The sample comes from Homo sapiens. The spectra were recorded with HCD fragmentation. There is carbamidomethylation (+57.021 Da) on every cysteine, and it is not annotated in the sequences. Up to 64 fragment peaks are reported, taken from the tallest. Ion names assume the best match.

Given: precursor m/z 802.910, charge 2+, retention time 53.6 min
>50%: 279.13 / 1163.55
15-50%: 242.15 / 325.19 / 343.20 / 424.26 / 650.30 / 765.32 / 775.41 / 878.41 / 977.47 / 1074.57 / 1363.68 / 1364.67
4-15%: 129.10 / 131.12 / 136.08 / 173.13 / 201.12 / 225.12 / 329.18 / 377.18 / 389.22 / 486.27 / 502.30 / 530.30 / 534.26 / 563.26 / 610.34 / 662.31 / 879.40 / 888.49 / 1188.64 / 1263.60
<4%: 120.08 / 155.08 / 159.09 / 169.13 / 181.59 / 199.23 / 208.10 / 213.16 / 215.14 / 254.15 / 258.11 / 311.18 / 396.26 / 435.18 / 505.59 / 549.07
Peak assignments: 377.18: y3, 563.26: y4, 650.30: y5, 765.32: y6, 878.41: y7, 977.47: y8, 1163.55: y9, 1363.68: y11, 242.15: b2, 343.20: b3, 225.12: b2-NH3, 325.19: b3-H2O, 424.26: b4-H2O, 610.34: b5-H2O, 173.13: internal TV-CO, 201.12: internal TV, 213.16: internal VL, 329.18: internal QTV, 486.27: internal TVWV, 159.09: imm W
Likeliest peptide: IQTVWVLDSWSRD, probability 99%
Monoisotopic mass: 1603.7995 Da | Explained intensity: 54% | Bonds covered: 9 of 12 | Organism: Homo sapiens | Order taken from the database: I1-Q2, S11-D13